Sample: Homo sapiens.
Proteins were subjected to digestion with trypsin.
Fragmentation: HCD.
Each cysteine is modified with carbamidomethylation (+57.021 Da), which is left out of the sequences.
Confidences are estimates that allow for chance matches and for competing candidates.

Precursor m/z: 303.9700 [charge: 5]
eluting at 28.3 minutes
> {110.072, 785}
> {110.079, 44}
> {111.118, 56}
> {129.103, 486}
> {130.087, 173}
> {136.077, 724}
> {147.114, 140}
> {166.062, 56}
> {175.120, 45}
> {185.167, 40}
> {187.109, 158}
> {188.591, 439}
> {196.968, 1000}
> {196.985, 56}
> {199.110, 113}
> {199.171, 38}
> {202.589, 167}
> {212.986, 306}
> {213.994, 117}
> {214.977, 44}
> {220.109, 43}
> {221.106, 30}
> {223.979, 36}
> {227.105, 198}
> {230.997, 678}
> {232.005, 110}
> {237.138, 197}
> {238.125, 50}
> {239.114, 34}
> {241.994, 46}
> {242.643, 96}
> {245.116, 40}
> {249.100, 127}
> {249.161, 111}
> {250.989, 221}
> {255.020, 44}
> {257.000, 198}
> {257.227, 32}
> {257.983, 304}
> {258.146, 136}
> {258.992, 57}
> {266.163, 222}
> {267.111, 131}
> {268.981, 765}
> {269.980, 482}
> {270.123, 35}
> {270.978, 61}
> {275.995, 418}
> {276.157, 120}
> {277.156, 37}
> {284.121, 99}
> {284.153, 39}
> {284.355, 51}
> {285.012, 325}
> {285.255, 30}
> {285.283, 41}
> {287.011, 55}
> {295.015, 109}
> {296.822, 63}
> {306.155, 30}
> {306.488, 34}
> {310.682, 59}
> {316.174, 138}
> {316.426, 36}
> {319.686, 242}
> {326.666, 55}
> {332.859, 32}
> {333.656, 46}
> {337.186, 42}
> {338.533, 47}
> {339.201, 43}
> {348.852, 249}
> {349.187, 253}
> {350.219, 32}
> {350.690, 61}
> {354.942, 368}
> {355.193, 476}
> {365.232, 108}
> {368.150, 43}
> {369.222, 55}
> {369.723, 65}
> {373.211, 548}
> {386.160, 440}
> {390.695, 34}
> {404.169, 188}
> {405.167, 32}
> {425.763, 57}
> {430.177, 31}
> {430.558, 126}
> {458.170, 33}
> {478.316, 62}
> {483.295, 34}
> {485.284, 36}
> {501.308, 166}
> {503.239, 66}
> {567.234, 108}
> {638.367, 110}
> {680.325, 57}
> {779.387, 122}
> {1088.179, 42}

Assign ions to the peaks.
imm(H) = 110.072; imm(Y) = 136.077; y3+ = 373.211; y1-H2O+ = 129.103; int. HEH-H2O = 386.160; y5++ = 319.686; b2+ = 237.138; int. HEH = 404.169; y1-NH3+ = 130.087; y4+ = 501.308; y3++ = 187.109; y1+ = 147.114; y2-H2O+ = 258.146; b6+ = 779.387; y2+ = 276.157; y5+ = 638.367; int. VHK = 365.232; int. HEHY = 567.234; y4-NH3++ = 242.643; b4+ = 503.239; int. LVHK = 478.316; y5-H2O++ = 310.682; y7++ = 425.763; y6++ = 369.222; y11^5 isotope = 284.355; y8+++ = 338.533; b5++ = 333.656; y11^5 = 284.153; y4-H2O+ = 483.295; int. LVH = 350.219; int. EHY = 430.177

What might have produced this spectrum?
VHEHYLVHKPEK
Reliability: 0.99
Other contenders: none in contention